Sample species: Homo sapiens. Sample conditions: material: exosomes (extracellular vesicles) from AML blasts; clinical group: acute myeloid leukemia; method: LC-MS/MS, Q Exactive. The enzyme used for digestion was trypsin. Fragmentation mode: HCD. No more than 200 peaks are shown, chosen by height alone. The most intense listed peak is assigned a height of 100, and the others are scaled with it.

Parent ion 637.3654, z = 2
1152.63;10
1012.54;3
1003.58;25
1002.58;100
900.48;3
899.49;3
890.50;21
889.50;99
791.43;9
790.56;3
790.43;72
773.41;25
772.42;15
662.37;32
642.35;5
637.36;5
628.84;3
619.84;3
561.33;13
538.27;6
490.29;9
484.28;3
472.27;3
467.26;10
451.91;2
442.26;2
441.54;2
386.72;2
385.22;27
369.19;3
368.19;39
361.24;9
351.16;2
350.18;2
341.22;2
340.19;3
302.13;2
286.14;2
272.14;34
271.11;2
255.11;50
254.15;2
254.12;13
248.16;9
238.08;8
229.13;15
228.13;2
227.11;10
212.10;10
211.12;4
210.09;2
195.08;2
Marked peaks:
| m/z | ion |
|---|---|
| 248.16 | y2 +TK |
| 361.24 | y3 +L |
| 490.29 | y4 +E |
| 561.33 | y5 +A |
| 662.37 | y6 +T |
| 790.43 | y7 +Q |
| 889.50 | y8 +V |
| 1002.58 | y9 +L |
| 272.14 | b2 +NR(+0.98) |
| 385.22 | b3 +L |
| 484.28 | b4 +V |
| 472.27 | y4-H2O |
| 772.42 | y7-H2O |
| 773.41 | y7-NH3 |
| 386.72 | y7-H2O^2 |
| 254.12 | b2-H2O |
| 255.11 | b2-NH3 |
| 368.19 | b3-NH3 |
| 467.26 | b4-NH3 |
| 628.84 | prec-NH3^2 |
| 637.36 | prec^2 |
| 228.13 | internal VQ |
| 302.13 | internal TAE |
| 341.22 | internal LVQ |
| 442.26 | internal LVQT |
| 369.19 | b3-NH3+i |
| 791.43 | y7+i |
| 890.50 | y8+i |
| 1003.58 | y9+i |
Leading candidate: NR(+0.98)LVQTAELTK - confident, 99%
PTMs: citrullination on R2; Error: +9.8 ppm; Neutral mass: 1272.716 Da; Order taken from the database: N1-R2, T10-K11